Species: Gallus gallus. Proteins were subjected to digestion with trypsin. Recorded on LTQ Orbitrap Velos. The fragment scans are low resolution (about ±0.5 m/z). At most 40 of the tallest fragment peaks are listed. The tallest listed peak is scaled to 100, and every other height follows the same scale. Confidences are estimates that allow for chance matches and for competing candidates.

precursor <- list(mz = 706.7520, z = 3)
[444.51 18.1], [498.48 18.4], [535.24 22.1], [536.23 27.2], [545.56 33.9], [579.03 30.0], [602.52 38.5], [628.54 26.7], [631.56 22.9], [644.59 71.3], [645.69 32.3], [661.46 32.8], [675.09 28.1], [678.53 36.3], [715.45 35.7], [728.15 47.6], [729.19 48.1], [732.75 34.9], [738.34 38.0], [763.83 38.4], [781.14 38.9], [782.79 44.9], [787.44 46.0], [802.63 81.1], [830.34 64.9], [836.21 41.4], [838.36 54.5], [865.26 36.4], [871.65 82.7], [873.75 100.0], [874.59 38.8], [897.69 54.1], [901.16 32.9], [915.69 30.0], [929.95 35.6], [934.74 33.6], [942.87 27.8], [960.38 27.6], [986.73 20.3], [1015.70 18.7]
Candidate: KELISNEIYLLSAVTALLK
Certainty: near certain, 99%
Calculated mass: 2117.2348 Da | Mass error: -0.3 ppm | Cleavages seen: 7 of 18 | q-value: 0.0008 | Organism: Gallus gallus | Measured neutral mass: 2117.234 Da
Identified fragments:
[444.51 18.1] "y4", [498.48 18.4] "unknown", [535.24 22.1] "unknown", [536.23 27.2] "unknown", [545.56 33.9] "y5", [579.03 30.0] "unknown", [602.52 38.5] "b10 2+", [628.54 26.7] "unknown", [631.56 22.9] "unknown", [644.59 71.3] "y6", [645.69 32.3] "y6 isotope", [661.46 32.8] "unknown", [675.09 28.1] "unknown", [678.53 36.3] "unknown", [715.45 35.7] "y7", [728.15 47.6] "unknown", [729.19 48.1] "unknown", [732.75 34.9] "unknown", [738.34 38.0] "b13 2+", [763.83 38.4] "unknown", [781.14 38.9] "unknown", [782.79 44.9] "unknown", [787.44 46.0] "b14 2+", [802.63 81.1] "y8", [830.34 64.9] "unknown", [836.21 41.4] "unknown", [838.36 54.5] "b15 2+", [865.26 36.4] "unknown", [871.65 82.7] "unknown", [873.75 100.0] "b16 2+", [874.59 38.8] "unknown", [897.69 54.1] "unknown", [901.16 32.9] "unknown", [915.69 30.0] "y9", [929.95 35.6] "unknown", [934.74 33.6] "unknown", [942.87 27.8] "unknown", [960.38 27.6] "unknown", [986.73 20.3] "b18 2+ or y18-H2O 2+", [1015.70 18.7] "unknown"